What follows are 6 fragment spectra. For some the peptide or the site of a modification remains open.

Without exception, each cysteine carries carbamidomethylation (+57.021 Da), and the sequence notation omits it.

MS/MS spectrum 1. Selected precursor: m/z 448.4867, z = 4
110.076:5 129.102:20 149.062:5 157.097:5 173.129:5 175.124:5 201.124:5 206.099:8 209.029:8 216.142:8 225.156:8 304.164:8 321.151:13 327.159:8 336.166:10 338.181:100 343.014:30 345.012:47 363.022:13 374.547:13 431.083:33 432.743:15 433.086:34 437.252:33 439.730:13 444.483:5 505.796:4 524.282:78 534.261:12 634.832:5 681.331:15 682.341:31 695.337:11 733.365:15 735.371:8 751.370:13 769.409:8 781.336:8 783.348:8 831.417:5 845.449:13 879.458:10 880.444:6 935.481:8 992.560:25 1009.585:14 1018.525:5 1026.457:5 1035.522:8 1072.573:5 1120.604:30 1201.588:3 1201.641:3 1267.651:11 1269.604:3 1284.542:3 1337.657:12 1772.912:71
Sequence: LKSPTQHSLQM(ox)SVYR
Conf.: probable, 90%
Modifications: oxidation on M11; Calculated mass: 1789.9145 Da; Precursor error: +1.8 ppm
Annotated peaks: 338.181 y2 | 524.282 y4 | 437.252 y3 | 1120.604 b10 | 992.560 b9 | 321.151 y2-NH3 | 1337.657 b12-NH3 | 1267.651 b11 | 336.166 y5^2 | 879.458 b8 | 225.156 b2-NH3 | 304.164 y5-CH4SO^2 | 327.159 y5-H2O^2

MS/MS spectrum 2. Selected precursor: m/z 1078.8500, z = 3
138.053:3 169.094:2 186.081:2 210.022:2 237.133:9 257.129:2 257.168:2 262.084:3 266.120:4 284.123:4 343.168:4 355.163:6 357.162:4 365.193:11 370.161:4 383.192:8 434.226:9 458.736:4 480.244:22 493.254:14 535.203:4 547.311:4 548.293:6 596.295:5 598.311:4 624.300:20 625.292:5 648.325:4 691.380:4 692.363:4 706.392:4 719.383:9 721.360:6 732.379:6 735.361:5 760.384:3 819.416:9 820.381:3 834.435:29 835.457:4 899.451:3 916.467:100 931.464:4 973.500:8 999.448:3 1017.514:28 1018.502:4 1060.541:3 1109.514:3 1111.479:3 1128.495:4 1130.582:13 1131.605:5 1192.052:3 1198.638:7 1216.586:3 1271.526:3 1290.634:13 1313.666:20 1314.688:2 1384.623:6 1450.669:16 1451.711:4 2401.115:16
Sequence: VHQQMPLPPGLDPAAMTCCLTPSGQLCVR
Conf.: confident, 99%
Modifications: only the fixed ones; Calculated mass: 3233.5276 Da; Precursor error: +0.2 ppm; Source protein: Heat shock protein beta-9 (A0A4X1U196)
Annotated peaks: 916.467 y8 | 834.435 b7 | 1017.514 y9 | 480.244 int PPGLD | 624.300 b5 | 1313.666 b12 | 1450.669 y12 | 2401.115 y22 | 493.254 b4 | 1130.582 y10 | 1290.634 y11 | 365.193 b3 | 434.226 y3 | 237.133 b2 | 819.416 y7 | 383.192 int PGLD | 1198.638 b11 | 732.379 y6 | 355.163 int DPAA | 596.295 a5 | 648.325 b12-H2O^2 | 357.162 int QMP | 284.123 int DPA | 458.736 y8^2 | 535.203 int TCCL | 547.311 y4 | 931.464 b8 | 262.084 int TC | 899.451 y8-NH3 | 1109.514 b20^2 | 1192.052 y22-H2O^2

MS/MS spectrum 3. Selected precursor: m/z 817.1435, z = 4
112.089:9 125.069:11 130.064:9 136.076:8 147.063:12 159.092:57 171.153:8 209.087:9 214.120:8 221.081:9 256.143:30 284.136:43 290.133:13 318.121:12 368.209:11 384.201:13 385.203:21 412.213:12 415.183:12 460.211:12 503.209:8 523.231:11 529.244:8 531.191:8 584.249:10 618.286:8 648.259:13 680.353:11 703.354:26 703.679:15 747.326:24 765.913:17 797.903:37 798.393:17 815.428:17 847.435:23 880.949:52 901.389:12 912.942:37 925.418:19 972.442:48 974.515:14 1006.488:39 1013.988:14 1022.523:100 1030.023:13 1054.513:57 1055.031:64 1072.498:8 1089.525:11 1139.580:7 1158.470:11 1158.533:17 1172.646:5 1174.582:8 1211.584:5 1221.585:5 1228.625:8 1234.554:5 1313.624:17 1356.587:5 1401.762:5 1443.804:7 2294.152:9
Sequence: VVGGM(ox)SAEPGAWPWMVSLQIFM(ox)YHNNRR
Conf.: probable, 90%
Modifications: oxidation on M5 and oxidation on M22; Calculated mass: 3264.5420 Da; Precursor error: +0.9 ppm
Annotated peaks: 1022.523 y16-CH4SO^2 | 159.092 imm. W | 1054.513 y16^2 | 880.949 y14-CH4SO^2 | 972.442 b11 | 912.942 y14^2 | 797.903 y12^2 | 703.354 y16^3 | 747.326 b8 | 847.435 y13^2 | 815.428 y13-CH4SO^2 | 1158.533 b12 | 1089.525 y8-CH4SO | 2294.152 y17 | 529.244 b6-H2O | 136.076 imm. Y | 618.286 b7 | 214.120 int VGG | 1174.582 y18-NH3^2 | 1211.584 y19^2

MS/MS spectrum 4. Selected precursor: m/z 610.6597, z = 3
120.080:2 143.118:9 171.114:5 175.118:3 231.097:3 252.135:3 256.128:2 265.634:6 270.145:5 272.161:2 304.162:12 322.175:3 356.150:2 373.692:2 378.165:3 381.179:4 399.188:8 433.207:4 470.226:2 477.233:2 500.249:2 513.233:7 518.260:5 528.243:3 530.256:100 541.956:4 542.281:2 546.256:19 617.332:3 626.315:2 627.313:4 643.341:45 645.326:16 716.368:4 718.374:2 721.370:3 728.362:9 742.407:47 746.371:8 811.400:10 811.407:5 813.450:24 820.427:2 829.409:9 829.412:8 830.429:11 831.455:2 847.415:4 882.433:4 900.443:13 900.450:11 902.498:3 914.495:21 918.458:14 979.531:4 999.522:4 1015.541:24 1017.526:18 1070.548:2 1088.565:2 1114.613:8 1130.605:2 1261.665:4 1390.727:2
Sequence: no peptide assigned

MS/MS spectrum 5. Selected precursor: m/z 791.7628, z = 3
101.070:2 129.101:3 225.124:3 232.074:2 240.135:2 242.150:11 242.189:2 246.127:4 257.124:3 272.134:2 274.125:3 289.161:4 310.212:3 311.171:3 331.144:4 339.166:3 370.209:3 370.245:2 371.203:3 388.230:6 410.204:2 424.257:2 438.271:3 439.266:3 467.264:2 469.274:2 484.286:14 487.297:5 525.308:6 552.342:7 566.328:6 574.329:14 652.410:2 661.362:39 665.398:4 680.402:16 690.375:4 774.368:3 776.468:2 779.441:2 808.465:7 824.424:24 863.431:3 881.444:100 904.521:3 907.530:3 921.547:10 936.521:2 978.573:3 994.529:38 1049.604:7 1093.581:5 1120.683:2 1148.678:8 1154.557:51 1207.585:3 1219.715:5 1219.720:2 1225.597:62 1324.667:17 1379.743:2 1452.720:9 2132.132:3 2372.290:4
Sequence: QQVKKSYIGVHQQIEAEM(ox)IK
Conf.: possible, 60%
Runners-up: something unlisted - possible, 40%
Annotated peaks: 881.444 y15^2 | 1225.597 y10-NH3 | 1324.667 y11-NH3 | 484.286 b4 | 566.328 b10^2 | 690.375 b12-NH3^2 | 129.101 y1-H2O | 370.209 int QQI | 339.166 b3-NH3 | 257.124 b2 | 467.264 b4-NH3 | 101.070 a1 | 1379.743 b12-NH3

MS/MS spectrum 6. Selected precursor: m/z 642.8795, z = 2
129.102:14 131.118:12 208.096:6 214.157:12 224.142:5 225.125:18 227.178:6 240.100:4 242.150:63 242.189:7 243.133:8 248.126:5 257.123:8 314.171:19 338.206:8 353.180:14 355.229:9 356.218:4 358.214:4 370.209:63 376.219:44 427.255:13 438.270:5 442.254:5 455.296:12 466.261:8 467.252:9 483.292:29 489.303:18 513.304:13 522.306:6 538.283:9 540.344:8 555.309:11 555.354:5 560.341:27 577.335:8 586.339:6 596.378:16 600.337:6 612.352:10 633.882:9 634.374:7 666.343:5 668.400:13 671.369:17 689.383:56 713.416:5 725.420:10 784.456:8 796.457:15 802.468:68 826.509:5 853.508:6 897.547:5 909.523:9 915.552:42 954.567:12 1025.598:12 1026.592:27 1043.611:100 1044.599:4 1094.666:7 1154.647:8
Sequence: LQAGLVSLEQVK
Conf.: likely, 65%
Runners-up: something unlisted - unlikely, 35%
Annotated peaks: 1043.611 y10 | 802.468 y7 | 370.209 b4 | 242.150 b2 | 915.552 y8 | 483.292 b5 | 1026.592 y10-NH3 | 225.125 b2-NH3 | 353.180 b4-NH3 | 129.102 y1-H2O | 513.304 y10-H2O^2 | 214.157 a2 | 1025.598 y10-H2O | 455.296 a5 | 954.567 y9-H2O | 466.261 b5-NH3 | 243.133 int LE | 577.335 y11-H2O^2 | 1154.647 y11-NH3 | 784.456 y7-H2O | 257.123 int QAG | 634.374 precursor-NH3^2 | 522.306 y10^2 | 586.339 y11^2 | 224.142 b2-H2O | 897.547 y8-H2O

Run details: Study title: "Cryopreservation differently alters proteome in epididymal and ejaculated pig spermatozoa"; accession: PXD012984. Species of origin: Sus scrofa domesticus. Sperm pellets extracted in urea/thiourea/CHAPS buffer, cleaned by 1D SDS-PAGE, in-gel trypsin digestion; nanoLC C18 180 min gradient on TripleTOF 5600, data-dependent acquisition for the spectral library and SWATH for quantification. Sample details: material: spermatozoa. Proteins were digested with trypsin. What were the spectra measured on? TripleTOF 5600.